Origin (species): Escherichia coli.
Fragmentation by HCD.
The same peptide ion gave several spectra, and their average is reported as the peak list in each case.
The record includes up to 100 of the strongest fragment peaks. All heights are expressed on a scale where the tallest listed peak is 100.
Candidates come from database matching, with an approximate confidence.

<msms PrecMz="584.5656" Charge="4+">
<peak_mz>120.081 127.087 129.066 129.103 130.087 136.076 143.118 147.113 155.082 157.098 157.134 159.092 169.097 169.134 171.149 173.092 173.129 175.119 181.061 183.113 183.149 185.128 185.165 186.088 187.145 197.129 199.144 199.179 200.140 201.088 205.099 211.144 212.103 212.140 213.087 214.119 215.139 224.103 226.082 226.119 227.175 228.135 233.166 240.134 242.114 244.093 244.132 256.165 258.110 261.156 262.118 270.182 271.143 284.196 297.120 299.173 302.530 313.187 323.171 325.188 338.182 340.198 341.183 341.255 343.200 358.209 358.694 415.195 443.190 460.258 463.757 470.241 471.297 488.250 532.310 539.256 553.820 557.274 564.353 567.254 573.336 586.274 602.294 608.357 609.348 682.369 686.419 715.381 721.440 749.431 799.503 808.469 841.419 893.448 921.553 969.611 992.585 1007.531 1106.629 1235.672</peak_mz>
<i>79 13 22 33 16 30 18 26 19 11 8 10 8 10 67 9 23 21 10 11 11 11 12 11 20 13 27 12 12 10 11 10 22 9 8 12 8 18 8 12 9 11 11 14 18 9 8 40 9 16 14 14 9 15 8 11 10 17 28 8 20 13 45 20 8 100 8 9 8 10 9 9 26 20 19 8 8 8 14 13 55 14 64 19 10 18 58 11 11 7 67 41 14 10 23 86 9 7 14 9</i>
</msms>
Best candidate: PGSVFNIGSLGAENALSLHLPNK - 99%
Modifications: none
Elemental formula: C104H167N29O32
Calculated monoisotopic mass: 2334.2332 Da
Peak assignments: y3 = 358.209, immonium F = 120.081, b6 = 602.294, b4 = 341.183, y7 = 808.469, y1-18 = 129.103, b4-18 = 323.171, y4 = 471.297, y1 = 147.113, y8 = 921.553, b5 = 488.250, internal-SLH = 338.182, b2 = 155.082, y5 = 608.357, b3 = 242.114, y13(2+) = 682.369, b3-18 = 224.103, a4 = 313.187, y2 = 261.156, y1-17 = 130.087, y10 = 1106.629, b9-18 = 841.419, y3-18 = 340.198, a2 = 127.087, a3 = 214.119, internal-NAL = 299.173, b7 = 715.381, y6 = 721.440, a5 = 460.258, y9 = 992.585, y11 = 1235.672, b5-18 = 470.241, internal-GAE = 258.110, y10(2+) = 553.820, y2-17 = 244.132, internal-LPN = 325.188